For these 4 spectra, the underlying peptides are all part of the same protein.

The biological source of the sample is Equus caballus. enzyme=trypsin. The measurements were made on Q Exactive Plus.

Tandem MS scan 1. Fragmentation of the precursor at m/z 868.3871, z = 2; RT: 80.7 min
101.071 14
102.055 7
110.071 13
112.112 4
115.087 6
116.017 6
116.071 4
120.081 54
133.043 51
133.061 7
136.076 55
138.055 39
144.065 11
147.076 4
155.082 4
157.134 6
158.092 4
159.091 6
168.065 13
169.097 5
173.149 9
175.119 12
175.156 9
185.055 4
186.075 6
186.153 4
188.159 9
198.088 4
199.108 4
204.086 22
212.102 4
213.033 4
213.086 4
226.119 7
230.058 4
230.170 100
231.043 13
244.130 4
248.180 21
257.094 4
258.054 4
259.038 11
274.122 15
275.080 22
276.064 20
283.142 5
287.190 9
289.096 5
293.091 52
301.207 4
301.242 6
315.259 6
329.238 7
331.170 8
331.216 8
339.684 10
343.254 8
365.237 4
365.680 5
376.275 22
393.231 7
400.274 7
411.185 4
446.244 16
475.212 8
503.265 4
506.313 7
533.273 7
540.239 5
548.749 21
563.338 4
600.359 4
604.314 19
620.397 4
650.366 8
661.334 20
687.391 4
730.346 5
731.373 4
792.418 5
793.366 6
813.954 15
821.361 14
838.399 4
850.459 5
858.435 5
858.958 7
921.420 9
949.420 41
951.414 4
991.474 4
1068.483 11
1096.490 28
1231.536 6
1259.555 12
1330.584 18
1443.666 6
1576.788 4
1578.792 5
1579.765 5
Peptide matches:
  (+229.16)-TDSAGC(+57.02)QFYAIC(+57.02)N (0.99)
Assignments:
Imm-Q 101.071
Imm-F 120.081
Imm-C(cam) 133.043
y1 133.061
Imm-Y 136.076
whole tag 230.170
y2-H2O 275.080
y2-NH3 276.064
int(AGC(+57.02)) 289.096
y2 293.091
b1 331.216
b2 446.244
b3 533.273
b4 604.314
b5 661.334
a6 793.366
b6 821.361
b7 949.420
b8 1096.490
b9 1259.555
b10 1330.584
b11 1443.666

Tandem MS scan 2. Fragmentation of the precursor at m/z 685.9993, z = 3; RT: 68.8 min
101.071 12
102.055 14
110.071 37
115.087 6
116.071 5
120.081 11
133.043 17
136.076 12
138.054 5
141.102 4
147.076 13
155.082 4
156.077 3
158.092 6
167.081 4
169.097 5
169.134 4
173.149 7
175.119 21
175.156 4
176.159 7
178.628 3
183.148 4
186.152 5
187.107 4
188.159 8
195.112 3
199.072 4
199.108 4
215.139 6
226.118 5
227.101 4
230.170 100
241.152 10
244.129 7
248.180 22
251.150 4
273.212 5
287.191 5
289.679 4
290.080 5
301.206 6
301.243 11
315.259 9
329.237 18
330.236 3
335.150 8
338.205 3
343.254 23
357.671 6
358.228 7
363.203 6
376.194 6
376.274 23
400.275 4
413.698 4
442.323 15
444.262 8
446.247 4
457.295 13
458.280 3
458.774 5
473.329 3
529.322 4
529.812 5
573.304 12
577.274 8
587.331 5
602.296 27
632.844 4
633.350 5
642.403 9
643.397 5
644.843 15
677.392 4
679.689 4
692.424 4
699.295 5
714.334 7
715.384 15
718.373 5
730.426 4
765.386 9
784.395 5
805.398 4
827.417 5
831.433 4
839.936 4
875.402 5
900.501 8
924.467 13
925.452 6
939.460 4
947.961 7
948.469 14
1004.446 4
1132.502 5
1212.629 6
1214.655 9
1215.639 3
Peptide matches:
  (+229.16)-AGEDIC(+57.02)EQPLHLEC(+57.02)R (0.99)
Assignments:
Imm-Q 101.071
Imm-E 102.055
Imm-H 110.071
Imm-C(cam) 133.043
y1-NH3 158.092
y1 175.119
whole tag 230.170
a1 273.212
b1 301.206
a2 330.236
y2 335.150
y5²⁺ 357.671
b2 358.228
y4 577.274
b4 602.296
y5 714.334
b5 715.384
y6 827.417
b6 875.402
y7 924.467
b7 1004.446
b8 1132.502

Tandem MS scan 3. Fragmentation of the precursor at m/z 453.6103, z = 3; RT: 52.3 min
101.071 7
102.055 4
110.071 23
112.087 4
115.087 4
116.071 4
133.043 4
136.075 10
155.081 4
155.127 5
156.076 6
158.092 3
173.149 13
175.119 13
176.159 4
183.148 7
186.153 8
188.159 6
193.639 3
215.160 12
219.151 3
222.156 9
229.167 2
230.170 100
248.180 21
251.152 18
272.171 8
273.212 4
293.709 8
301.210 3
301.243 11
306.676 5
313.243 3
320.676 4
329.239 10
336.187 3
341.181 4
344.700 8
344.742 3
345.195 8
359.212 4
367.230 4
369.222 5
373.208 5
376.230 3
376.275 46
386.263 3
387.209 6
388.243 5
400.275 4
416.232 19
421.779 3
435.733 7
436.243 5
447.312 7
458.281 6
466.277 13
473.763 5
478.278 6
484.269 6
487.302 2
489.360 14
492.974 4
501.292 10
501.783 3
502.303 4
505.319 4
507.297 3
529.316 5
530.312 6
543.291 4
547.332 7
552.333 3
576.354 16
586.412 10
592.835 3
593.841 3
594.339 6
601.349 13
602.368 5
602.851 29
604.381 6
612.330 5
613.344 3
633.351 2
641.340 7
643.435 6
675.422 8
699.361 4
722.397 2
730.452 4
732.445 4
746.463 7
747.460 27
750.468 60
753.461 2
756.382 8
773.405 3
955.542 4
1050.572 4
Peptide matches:
  (+229.16)-RDQSGPIK(+229.16) (0.99)
Assignments:
Imm-Q 101.071
Imm-R-NH3 112.087
b1²⁺ 193.639
whole tag 230.170
b2²⁺ 251.152
y3²⁺ 293.709
y1 376.275
b5²⁺ 387.209
b6²⁺ 435.733
y7-H2O²⁺ 478.278
b2-NH3 484.269
y2 489.360
b2 501.292
y3 586.412
b3-NH3 612.330
y4 643.435
b4-NH3 699.361
b5-NH3 756.382
b5 773.405
y7-H2O 955.542

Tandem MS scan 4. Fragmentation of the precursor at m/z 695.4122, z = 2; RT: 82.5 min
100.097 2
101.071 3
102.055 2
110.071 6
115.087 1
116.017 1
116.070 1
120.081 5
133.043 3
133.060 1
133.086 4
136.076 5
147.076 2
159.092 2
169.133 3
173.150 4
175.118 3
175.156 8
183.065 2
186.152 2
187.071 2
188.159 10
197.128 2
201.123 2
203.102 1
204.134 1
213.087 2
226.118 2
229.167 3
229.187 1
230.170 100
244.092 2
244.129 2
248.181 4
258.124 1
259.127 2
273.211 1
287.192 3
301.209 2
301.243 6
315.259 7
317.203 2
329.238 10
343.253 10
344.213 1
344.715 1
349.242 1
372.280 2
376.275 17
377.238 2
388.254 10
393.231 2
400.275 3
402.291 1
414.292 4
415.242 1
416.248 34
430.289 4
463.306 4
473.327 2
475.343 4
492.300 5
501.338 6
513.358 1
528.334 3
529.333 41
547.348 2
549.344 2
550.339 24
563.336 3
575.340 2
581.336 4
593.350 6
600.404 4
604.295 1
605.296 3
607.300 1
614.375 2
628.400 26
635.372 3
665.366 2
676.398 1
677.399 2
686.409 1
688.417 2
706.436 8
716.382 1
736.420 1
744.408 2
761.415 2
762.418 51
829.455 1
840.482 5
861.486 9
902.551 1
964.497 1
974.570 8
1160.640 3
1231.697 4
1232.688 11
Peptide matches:
  (+229.16)-WLVPDSSK(+229.16) (0.99)
Assignments:
Imm-W 159.092
int(VP-CO) 169.133
int(VP) 197.128
int(PD) 213.087
whole tag 230.170
y1 376.275
a1 388.254
b1 416.248
y2 463.306
a2 501.338
b2 529.333
y3 550.339
a3 600.404
b3 628.400
y4 665.366
parent-H2O²⁺ 686.409
y5-H2O 744.408
y5 762.418
b5 840.482
y6 861.486
y7 974.570

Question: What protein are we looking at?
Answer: Mucin 5AC, oligomeric mucus/gel-forming (A0A9L0SP35).